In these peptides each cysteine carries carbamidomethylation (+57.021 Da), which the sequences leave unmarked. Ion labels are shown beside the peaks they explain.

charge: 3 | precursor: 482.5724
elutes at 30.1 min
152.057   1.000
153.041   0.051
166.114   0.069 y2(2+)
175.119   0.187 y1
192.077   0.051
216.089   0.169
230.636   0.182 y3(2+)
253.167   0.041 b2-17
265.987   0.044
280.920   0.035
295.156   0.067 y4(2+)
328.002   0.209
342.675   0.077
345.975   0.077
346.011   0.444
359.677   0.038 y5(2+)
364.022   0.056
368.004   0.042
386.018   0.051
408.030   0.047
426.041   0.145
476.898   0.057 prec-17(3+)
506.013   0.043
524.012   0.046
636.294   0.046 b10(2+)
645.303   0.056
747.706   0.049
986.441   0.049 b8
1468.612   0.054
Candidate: IREEAEEEERR (prob. 99%)
Formula: C57H96N20O24
Calculated mass: 1444.6906 Da
Precursor mass error: +3.3 ppm
Matched intensity: 21%
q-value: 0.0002
Protein: Nitroreductase family protein (SPO1077, Q5LUH7)
Taxon: Ruegeria pomeroyi
Stretches of unproven order: I1-E6

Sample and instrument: Species in the dataset: Alteromonas macleodii and Ruegeria pomeroyi DSS-3. Experimental condition: strain: DSS-3; material: cells; medium: glucose + acetate. The protein sample was treated with trypsin for digestion. Mass spectrometer used: Orbitrap Fusion.